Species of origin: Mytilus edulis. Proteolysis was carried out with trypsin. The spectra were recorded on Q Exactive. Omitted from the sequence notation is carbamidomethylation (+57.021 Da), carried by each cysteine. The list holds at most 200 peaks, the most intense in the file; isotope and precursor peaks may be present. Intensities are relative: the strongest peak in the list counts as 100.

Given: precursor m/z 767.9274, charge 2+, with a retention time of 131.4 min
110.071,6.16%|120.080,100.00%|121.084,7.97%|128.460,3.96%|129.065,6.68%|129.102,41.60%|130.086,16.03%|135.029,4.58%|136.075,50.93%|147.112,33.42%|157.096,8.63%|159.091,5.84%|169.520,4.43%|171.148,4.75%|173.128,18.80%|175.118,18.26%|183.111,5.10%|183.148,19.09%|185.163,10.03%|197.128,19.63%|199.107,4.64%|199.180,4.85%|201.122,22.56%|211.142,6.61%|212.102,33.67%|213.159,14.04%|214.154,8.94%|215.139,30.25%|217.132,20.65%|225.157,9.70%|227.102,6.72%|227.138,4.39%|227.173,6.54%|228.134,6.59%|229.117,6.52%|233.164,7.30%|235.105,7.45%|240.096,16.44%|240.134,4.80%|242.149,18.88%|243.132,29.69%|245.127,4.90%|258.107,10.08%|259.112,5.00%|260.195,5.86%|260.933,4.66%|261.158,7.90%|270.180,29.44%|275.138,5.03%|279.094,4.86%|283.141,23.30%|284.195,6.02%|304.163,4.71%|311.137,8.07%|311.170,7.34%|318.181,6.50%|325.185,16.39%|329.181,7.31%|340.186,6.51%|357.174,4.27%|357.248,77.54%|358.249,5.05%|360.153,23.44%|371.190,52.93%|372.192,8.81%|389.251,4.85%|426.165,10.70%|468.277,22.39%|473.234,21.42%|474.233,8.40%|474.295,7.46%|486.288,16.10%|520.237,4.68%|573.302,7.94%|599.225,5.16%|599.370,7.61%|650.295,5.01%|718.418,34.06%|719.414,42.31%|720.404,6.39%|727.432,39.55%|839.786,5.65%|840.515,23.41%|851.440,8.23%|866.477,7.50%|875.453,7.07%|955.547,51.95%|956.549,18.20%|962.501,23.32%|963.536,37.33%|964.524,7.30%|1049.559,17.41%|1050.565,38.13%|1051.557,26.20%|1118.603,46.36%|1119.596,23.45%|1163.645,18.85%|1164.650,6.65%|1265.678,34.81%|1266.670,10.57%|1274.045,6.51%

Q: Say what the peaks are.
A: y1 +K 147.112; y2 +L 260.195; y3 +P 357.248; y4 +E 486.288; y5 +I 599.370; y7 +GA 727.432; y8 +I 840.515; y9 +D 955.547; y10 +Y 1118.603; y11 +F 1265.678; b2 +VG 157.096; b3 +I 270.180; b10 1049.559; y1-NH3 130.086; y4-H2O 468.277; a2 129.102; internal-GA 129.065; internal-PL-CO 183.148; internal-EP-CO 199.107; internal-DI-CO 201.122; internal-PL 211.142; internal-IE-CO 215.139; internal-EP 227.102; internal-DI 229.117; internal-IF-CO 233.164; internal-IGA 242.149; internal-IE 243.132; internal-IF 261.158; internal-YD 279.094; internal-FY-CO 283.141; internal-FY 311.137; internal-GIF 318.181; internal-IEP 340.186; internal-DIGA 357.174; internal-GAIE 371.190; internal-FYD 426.165; immonium F 120.080; immonium Y 136.075; immonium F 13C 121.084; y3 13C 358.249; internal-GAIE 13C 372.192; y9 13C 956.549

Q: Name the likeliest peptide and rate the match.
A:
* VGIFYDIGAIEPLK	very high, 99%

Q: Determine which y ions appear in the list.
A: y1, y2, y3, y4, y5, y7, y8, y9, y10 and y11.